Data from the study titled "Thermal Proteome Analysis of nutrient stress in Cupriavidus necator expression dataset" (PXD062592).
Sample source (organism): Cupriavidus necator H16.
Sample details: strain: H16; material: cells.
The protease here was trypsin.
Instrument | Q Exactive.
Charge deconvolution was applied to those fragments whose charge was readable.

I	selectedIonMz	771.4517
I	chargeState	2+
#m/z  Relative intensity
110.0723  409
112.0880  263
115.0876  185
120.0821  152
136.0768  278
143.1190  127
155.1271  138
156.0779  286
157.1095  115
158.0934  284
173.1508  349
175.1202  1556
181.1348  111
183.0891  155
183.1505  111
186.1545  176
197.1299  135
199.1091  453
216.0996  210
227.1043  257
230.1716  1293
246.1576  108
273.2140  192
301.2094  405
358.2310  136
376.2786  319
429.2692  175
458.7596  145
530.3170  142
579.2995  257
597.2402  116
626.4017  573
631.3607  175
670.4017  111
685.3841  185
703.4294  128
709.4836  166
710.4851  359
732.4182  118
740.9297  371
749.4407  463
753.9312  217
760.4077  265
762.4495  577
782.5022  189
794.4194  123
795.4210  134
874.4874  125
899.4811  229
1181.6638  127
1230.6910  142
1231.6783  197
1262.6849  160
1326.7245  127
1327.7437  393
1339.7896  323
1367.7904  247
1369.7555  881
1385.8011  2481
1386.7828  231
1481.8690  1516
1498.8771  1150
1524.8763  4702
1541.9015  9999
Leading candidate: [+229.1629]-AGATTERPLAGLR (fairly confident, 90%)
PTMs: a TMT 6/10/11-plex tag on the N-terminus
Molecular formula: C63[13C]4H117N20[15N]O20
Calculated mass: 1540.8888 Da
Intensity explained: 48%
Bond coverage: 8 of 12
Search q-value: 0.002
Precursor neutral mass: 1540.889 Da
Order not shown by the fragments: P8-L12
Fragment matches: [(175.1202, "y1"), (626.4017, "y6"), (782.5022, "y7"), (301.2094, "b1"), (358.2310, "b2"), (429.2692, "b3"), (530.3170, "b4"), (631.3607, "b5"), (760.4077, "b6"), (458.7596, "b7++"), (1367.7904, "b12"), (157.1095, "y1-H2O"), (158.0934, "y1-NH3"), (899.4811, "b7-NH3"), (273.2140, "a1"), (732.4182, "a6"), (1339.7896, "a12"), (762.4495, "precursor-H2O++"), (1541.9015, "precursor"), (112.0880, "imm R-NH3"), (230.1716, "whole tag")]